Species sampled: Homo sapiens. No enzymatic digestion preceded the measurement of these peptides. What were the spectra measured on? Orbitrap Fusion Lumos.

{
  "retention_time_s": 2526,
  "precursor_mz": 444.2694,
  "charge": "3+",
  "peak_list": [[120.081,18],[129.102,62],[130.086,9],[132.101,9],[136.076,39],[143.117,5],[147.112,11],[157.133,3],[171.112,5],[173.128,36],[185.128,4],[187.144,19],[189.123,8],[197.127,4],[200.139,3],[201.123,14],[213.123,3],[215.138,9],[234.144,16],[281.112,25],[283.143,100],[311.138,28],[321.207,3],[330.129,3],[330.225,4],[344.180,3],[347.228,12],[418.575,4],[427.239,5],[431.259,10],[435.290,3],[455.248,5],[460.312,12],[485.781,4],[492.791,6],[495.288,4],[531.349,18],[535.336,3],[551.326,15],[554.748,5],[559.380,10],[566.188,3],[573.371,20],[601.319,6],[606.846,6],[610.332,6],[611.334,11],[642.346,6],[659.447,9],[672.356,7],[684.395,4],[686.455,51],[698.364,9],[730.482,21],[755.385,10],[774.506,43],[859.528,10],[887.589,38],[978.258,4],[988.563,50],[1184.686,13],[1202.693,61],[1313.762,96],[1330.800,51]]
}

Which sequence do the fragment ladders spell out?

Precursor m/z = 444.2694, charge = 3+, neutral mass = 1329.786 Da.

From a start of water plus a proton (19.018), the y ions read from the C-terminal end:
y1 147.112: +128.094 = K
y2 234.144: +87.032 = S
y3 347.228: +113.084 = L/I
y4 460.312: +113.084 = L/I
y5 531.349: +71.037 = A
y6 659.447: +128.098 = K
y7 730.482: +71.035 = A
y8 859.528: +129.046 = E
y9 988.563: +129.035 = E
y11 1202.693: +214.130 = perhaps L/I + T (order unknown)
Last y ion to MH+: 128.10 = K

b ions read from the N-terminal end; the starting point is a proton (1.007):
b? 601.319: +600.312 = a gap, not read here
b? 672.356: +71.037 = A
b? 1184.686: +512.330 = a gap, not read here
What is left from the last b ion to MH+ less water: 128.10 = K

Together the steps give K[214.130 Da]EEAKALLSK, with each open stretch written as its mass. L = Leu or Ile.

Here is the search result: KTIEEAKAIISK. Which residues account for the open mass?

214.130 Da is TI, whose residues add up to 214.132.
Calculated mass 1329.787 Da; observed 1329.786 Da.

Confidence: 99%
What each peak is:
129.102,y1-H2O
130.086,y1-NH3
147.112,y1
213.123,b2-NH3
234.144,y2
330.129,internal-EEA
330.225,y6++
344.180,internal-TIE
347.228,y3
427.239,b8-H2O++
455.248,b4-NH3
460.312,y4
485.781,y9-H2O++
492.791,b9++
531.349,y5
551.326,y10++
601.319,b5
659.447,y6
672.356,b6
730.482,y7
859.528,y8
988.563,y9
1184.686,b11
1202.693,y11